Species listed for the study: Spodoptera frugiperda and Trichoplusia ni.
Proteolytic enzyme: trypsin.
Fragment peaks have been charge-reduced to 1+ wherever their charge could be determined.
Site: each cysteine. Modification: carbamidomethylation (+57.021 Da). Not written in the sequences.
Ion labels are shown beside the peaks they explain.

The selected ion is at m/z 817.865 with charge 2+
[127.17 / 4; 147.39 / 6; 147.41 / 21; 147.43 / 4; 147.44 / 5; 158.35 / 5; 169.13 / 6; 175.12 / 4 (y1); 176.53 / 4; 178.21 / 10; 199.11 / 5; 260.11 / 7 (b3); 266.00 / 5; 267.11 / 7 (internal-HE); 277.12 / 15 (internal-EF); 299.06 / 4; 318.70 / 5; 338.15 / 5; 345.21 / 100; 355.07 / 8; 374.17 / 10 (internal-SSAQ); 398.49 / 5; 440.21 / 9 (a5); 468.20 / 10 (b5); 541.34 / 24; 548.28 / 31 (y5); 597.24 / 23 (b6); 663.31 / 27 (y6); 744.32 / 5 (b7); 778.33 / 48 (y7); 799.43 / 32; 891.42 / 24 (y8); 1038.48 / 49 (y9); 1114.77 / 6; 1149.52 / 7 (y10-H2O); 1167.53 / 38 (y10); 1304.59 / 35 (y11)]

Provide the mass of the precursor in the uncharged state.
Taking the proton mass 1.00728 off the m/z and then multiplying by 2 gives 1633.715 Da.

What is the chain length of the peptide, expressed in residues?
15 residues long.

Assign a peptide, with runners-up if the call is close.
1. MGAAHEFLN[Deamidated]DSSAQR [99%]

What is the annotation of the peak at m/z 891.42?
That's y8 at m/z 891.42, in other words the last 8 residues (LNDSSAQR), charge 1+.

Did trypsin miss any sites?
Count: 0.

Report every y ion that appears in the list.
y1, y5, y6, y7, y8, y9, y10 and y11.